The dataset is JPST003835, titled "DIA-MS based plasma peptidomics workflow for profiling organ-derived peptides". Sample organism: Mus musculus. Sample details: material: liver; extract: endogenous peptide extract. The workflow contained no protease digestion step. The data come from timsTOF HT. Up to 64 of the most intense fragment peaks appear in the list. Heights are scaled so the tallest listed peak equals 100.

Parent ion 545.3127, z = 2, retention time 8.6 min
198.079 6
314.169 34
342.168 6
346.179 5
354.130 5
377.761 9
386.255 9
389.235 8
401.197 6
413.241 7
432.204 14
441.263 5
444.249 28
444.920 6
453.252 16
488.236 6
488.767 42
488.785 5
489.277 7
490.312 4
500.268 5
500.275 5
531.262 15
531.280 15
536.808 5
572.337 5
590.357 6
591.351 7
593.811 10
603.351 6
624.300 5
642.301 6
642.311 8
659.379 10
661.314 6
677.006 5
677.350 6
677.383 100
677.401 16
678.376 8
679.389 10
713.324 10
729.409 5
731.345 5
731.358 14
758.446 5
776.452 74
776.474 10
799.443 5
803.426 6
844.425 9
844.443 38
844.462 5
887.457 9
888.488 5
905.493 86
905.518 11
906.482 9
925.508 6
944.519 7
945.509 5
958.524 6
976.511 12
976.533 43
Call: IAEVSTKDVK, 0.99
PTMs: none; Formula: C47H84N12O17; Calculated mass: 1088.6077 Da; Share of listed intensity explained: 60%; Backbone bonds with an ion: 7 of 9; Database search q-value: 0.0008; Source protein: Carbamoyl-phosphate synthase [ammonia], mitochondrial (Cps1, Q8C196); Taxon: Mus musculus; Observed mass: 1088.611 Da; Residues the ladder does not order: T6-K7, V9-K10
Matched peaks:
b3 314.17
b4 413.24
y8-18^2 444.25
y8^2 453.25
y9^2 488.77
b5 500.28
precursor-17^2 536.81
y5-18 572.34
y5 590.36
y6-18 659.38
y6 677.38
b7 729.41
y7-18 758.45
y7 776.45
b8 844.44
y8 905.49
b9-18 925.51
y9-18 958.52
y9 976.53